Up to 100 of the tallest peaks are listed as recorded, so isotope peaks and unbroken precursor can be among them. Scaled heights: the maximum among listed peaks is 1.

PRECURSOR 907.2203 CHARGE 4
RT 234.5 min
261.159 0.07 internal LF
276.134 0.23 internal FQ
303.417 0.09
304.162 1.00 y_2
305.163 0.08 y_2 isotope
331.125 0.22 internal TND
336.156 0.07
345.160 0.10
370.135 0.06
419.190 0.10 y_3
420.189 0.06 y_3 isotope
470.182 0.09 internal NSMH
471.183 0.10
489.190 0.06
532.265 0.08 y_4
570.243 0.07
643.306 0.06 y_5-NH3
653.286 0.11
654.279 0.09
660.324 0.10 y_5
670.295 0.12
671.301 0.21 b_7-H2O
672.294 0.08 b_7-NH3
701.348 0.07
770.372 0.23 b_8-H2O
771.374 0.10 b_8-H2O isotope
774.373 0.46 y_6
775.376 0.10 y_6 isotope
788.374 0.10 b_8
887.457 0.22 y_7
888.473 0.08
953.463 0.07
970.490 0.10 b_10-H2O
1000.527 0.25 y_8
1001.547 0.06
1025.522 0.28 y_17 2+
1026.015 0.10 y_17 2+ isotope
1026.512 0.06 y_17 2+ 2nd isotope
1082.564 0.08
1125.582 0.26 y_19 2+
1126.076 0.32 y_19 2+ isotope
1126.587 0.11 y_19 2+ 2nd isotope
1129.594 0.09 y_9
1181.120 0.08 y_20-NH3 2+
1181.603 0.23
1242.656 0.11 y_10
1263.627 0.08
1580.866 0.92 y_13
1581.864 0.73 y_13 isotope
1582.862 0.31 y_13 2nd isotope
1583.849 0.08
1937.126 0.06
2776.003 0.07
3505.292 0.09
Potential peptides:
1. SITNDSAVLSLFQSINSMHPQLLELLNQLDER | fairly confident
Mods: none
Theoretical neutral mass: 3624.8458 Da
Explained intensity: 80%
From protein: Hepatocyte growth factor-regulated tyrosine kinase substrate (HGS, A0ABI7ZP91)
Protein's organism: Felis catus
Residues whose order the peaks leave open: S1-V8, L9-Q13, S14-I15, N16-H19, P20-L22, E31-R32

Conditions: Organism: Felis catus. Sample conditions: material: brain tissue; health: healthy. Protein digestion was performed with trypsin. Which instrument and fragmentation? Q Exactive HF and HCD.